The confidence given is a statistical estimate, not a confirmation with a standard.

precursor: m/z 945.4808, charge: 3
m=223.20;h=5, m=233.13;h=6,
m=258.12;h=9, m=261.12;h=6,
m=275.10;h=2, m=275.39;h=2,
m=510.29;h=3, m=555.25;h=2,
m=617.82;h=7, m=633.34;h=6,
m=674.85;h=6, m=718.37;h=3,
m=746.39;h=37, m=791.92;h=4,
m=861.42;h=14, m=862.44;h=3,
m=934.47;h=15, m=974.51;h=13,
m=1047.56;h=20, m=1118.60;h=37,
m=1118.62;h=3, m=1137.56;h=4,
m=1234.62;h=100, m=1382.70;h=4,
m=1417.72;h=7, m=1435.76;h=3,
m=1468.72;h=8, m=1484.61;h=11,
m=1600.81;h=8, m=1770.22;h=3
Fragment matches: y6 (746.39); y7 (861.42); y8 (974.51); y9 (1137.56); y10 (1234.62); y10(2+) (617.82); y12 (1468.72); b8 (934.47); b9 (1047.56); b10 (1118.60); b11(2+) (633.34); b14 (1600.81); b12-H2O(2+) (674.85); b13-H2O (1435.76); b13-H2O(2+) (718.37); b14-H2O(2+) (791.92); p(2+) (1417.72); internal PY-CO (233.13); internal PY (261.12)
Likeliest peptide: ETRPLHEALAFTSFPYIDGLTWNR
Certainty: 0.90
Backbone bonds with an ion: 10 of 23
Protein's organism: Nitrososphaera viennensis
Measured neutral mass: 2833.421 Da
Order taken from the database: E1-A8, S13-F14, G19-R24

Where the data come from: The origin of the sample is Nitrososphaera viennensis EN76. Experimental condition: strain: EN76; material: cells; treatment: copper limitation (TETA chelator); time: 13 days; extract: TRIzol protein extract. The peptides come from proteins digested with trypsin. Source instrument: Q Exactive Plus. These are deconvoluted peaks, so an ion of higher charge, the precursor included, can appear at its 1+ m/z.